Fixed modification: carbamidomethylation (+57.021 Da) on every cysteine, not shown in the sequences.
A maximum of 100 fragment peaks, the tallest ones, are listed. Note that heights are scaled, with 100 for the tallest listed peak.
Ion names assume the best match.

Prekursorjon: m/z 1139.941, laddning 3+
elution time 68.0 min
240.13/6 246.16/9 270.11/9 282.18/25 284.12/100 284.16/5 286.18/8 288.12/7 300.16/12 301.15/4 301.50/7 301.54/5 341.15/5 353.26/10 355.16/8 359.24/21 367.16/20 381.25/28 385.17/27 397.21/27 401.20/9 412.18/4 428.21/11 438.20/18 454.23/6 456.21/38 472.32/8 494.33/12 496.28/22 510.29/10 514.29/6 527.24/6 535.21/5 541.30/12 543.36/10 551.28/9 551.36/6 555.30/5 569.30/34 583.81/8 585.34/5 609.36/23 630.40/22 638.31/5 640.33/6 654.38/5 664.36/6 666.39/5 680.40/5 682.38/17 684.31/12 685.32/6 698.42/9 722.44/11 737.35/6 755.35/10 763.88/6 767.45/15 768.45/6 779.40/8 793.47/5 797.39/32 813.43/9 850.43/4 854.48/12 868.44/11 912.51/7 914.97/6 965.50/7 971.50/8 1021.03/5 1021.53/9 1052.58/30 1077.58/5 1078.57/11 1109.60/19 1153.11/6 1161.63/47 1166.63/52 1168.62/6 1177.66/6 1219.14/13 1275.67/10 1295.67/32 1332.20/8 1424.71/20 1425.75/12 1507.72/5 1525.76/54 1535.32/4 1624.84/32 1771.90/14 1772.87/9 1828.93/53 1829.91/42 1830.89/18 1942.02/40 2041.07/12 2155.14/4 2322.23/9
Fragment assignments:
240.13: internal APA
246.16: y2
270.11: internal ADT-H2O
282.18: internal LAP
284.12: internal PAD
286.18: internal TAL
288.12: internal ADT
300.16: b3
341.15: internal EGGP
355.16: internal APAD
359.24: y3
381.25: internal PALV
385.17: internal PADT
397.21: b4
401.20: internal DTAL
456.21: internal PADTA
472.32: y4
494.33: internal PALVL
543.36: y5
555.30: y11(2+)
569.30: internal PADTAL
583.81: y12(2+)
630.40: y6
684.31: b7
737.35: b8-H2O
755.35: b8
767.45: y7
850.43: b9-H2O
854.48: y8
868.44: b9
914.97: y18(2+)
971.50: y19(2+)
1021.03: y20(2+)
1021.53: y20(2+) iso1
1052.58: y10
1077.58: y21(2+)
1109.60: y11
1153.11: y23-NH3(2+)
1161.63: y23(2+)
1166.63: y12
1219.14: y24(2+)
1275.67: y25(2+)
1295.67: y13
1332.20: y26(2+)
1424.71: y14
1525.76: y15
1624.84: y16
1771.90: y17
1828.93: y18
1942.02: y19
2041.07: y20
2322.23: y23
Candidate sequences: {"DLAPADTALLDPALVLGFVTEEGGPTSHSAILAR": "confident, 98%"}
Modified residues: none
Formula: C152H245N39O50
Share of listed intensity explained: 68%
Observed mass: 3416.801 Da
Order taken from the database: D1-A3, A5-T7, P12-A13, P25-T26, A33-R34

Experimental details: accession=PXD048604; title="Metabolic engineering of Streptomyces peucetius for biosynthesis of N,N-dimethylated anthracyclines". Organism(s): Streptomyces peucetius subsp. caesius. Peptides were produced with trypsin as the protease. Setup: Q Exactive HF, HCD.